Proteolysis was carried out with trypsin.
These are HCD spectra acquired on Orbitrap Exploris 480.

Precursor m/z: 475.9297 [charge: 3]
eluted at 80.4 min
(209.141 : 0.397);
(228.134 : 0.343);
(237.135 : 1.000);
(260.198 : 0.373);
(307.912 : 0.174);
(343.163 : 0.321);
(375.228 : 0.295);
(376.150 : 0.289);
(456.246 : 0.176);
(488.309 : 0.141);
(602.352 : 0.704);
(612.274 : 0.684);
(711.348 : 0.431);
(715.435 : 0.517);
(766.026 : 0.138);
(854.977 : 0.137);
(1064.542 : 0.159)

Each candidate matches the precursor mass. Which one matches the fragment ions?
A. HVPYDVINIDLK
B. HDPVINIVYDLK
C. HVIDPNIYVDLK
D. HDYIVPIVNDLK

A: HVPYDVINIDLK.

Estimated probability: 0.99
What each peak is:
209.141 a2
228.134 internal IN
237.135 b2
260.198 y2
343.163 internal NID
375.228 y3
376.150 internal PYD
456.246 internal INID
488.309 y4
602.352 y5
612.274 b5
711.348 b6
715.435 y6